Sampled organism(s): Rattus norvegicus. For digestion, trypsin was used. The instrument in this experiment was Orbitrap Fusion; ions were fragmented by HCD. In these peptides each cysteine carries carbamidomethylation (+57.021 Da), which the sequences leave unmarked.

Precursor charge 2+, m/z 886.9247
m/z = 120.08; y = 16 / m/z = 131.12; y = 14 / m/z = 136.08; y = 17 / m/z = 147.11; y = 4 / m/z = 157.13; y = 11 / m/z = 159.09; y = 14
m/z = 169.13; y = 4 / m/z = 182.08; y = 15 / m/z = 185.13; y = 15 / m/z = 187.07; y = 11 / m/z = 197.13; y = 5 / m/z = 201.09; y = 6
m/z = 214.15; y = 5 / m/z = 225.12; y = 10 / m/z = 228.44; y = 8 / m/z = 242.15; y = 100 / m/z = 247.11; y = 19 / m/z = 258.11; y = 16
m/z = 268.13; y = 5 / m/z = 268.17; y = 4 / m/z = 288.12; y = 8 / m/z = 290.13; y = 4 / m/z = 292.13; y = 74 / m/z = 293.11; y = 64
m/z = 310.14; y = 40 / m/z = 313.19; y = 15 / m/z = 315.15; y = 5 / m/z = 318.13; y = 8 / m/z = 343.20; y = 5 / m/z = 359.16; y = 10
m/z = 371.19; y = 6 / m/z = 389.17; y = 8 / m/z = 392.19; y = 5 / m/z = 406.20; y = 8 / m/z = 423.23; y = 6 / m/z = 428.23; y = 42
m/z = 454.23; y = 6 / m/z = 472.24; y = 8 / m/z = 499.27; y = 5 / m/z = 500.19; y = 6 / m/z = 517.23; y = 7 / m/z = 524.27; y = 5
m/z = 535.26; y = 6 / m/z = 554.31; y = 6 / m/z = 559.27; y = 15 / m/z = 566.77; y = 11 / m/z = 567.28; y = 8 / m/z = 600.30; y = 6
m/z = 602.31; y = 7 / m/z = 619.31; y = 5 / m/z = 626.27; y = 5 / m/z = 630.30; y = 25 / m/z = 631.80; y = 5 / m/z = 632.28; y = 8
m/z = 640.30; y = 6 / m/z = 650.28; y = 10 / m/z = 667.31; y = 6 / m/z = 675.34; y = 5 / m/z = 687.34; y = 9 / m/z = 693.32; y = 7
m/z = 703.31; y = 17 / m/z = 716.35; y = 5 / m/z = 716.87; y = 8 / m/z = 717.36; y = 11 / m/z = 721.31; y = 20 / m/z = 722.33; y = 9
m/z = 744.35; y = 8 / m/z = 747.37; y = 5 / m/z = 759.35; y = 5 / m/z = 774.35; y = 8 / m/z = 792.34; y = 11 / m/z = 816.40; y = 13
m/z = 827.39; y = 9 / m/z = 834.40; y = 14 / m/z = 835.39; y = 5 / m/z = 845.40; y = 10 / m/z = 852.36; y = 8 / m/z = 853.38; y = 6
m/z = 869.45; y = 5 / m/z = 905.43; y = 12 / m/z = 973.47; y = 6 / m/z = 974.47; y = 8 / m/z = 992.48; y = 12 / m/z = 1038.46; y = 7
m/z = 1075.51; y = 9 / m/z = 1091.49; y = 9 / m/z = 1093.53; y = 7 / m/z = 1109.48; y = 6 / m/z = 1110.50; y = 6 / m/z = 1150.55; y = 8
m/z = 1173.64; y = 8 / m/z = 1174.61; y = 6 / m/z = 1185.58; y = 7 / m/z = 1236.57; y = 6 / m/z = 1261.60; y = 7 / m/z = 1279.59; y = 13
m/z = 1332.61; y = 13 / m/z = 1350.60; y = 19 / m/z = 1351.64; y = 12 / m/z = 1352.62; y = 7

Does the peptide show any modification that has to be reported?
None.

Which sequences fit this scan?
LQWMAGGTFTGEALQY
Conf.: 0.90

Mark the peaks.
* 182.08 = y1
* 310.14 = y2
* 423.23 = y3
* 242.15 = b2
* 428.23 = b3
* 559.27 = b4
* 630.30 = b5
* 687.34 = b6
* 744.35 = b7
* 845.40 = b8
* 992.48 = b9
* 1093.53 = b10
* 1150.55 = b11
* 1279.59 = b12
* 1350.60 = b13
* 292.13 = y2-H2O
* 293.11 = y2-NH3
* 406.20 = y3-NH3
* 225.12 = b2-NH3
* 827.39 = b8-H2O
* 974.47 = b9-H2O
* 1075.51 = b10-H2O
* 1332.61 = b13-H2O
* 214.15 = a2
* 602.31 = a5
* 157.13 = internal AL-CO
* 185.13 = internal AL
* 187.07 = internal GE
* 201.09 = internal EA
* 258.11 = internal GEA
* 288.12 = internal TGE
* 290.13 = internal WM-CO
* 313.19 = internal ALQ
* 315.15 = internal QW
* 318.13 = internal WM
* 359.16 = internal TGEA
* 371.19 = internal GEAL
* 389.17 = internal WMA
* 120.08 = F immonium
* 136.08 = Y immonium
* 159.09 = W immonium